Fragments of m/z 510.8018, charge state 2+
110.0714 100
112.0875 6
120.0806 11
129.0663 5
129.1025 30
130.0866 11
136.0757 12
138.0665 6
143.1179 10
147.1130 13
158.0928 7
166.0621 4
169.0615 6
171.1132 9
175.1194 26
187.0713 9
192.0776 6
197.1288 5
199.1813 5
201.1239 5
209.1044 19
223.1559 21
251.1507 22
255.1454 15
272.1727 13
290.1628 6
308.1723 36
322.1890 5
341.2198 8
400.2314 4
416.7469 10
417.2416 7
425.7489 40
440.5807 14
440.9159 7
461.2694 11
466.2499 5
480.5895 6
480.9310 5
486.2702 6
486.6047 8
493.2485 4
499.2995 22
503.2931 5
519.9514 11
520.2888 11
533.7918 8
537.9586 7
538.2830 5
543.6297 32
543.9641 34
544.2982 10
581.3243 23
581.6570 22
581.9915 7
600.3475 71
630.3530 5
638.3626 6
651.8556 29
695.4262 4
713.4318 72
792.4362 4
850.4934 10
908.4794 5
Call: VAHLTVQPR (confidence 99%)
Modified residues: none; Calculated monoisotopic mass: 1019.5876 Da; Mass error: +1.4 ppm; Cleavages seen: 8 of 8; Protein's organism: Homo sapiens; Peptide ends: one end was not made by the enzyme
Ion assignments:
110.0714  immonium H
112.0875  immonium R-NH3
143.1179  a(2)
158.0928  y(1)-NH3
171.1132  b(2)
175.1194  y(1)
201.1239  TV internal
209.1044  AH internal
223.1559  HL-CO internal
251.1507  HL internal
255.1454  y(2)-NH3
272.1727  y(2)
290.1628  b(3)-H2O
308.1723  b(3)
322.1890  AHL internal
400.2314  y(3)
416.7469  y(7)-H2O 2+
425.7489  y(7) 2+
461.2694  y(8) 2+
499.2995  y(4)
600.3475  y(5)
695.4262  y(6)-H2O
713.4318  y(6)
850.4934  y(7)

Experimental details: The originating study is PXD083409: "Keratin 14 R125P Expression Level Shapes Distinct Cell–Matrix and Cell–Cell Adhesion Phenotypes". Species sampled: Homo sapiens. Experimental condition: material: integrin adhesion complexes from keratinocytes; time: 72 h culture; extract: DTBP-crosslinked integrin adhesion complex isolation, in-gel trypsin digestion. Enzyme used for proteolysis: trypsin. The data come from Q Exactive HF.